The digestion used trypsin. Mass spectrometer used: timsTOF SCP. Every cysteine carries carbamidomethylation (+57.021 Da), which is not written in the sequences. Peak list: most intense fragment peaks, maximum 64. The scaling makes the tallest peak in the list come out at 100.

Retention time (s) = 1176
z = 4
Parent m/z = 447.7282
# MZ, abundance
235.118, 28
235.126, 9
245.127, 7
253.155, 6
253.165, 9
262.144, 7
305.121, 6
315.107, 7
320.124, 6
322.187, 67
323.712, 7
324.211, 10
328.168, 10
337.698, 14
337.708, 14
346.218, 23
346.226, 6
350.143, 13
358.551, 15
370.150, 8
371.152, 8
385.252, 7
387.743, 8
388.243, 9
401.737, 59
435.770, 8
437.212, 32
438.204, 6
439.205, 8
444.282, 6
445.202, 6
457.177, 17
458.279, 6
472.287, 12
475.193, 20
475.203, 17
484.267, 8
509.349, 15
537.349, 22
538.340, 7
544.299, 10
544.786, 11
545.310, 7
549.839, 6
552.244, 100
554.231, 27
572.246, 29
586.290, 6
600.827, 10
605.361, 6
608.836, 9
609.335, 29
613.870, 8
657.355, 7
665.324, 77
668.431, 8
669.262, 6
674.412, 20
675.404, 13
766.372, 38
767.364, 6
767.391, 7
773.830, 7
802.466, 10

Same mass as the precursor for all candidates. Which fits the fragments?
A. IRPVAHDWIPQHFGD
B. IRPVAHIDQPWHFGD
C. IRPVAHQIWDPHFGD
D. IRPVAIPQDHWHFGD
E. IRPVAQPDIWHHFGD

(C)
Counting the matched b and y ions gives 6 for A, 6 for B, 10 for C, 6 for D and 4 for E.

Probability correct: 0.99
Annotation:
401.737 → b7^2+
572.246 → y5
554.231 → y5-H2O
537.349 → b5
674.412 → b6
475.193 → y4
457.177 → y4-H2O
337.708 → b6^2+
350.143 → DPH internal
802.466 → b7
608.836 → b10^2+
253.165 → b2-NH3
439.205 → PHFG internal
657.355 → b11^2+
320.124 → y3-H2O
669.262 → y6-H2O
458.279 → b8^2+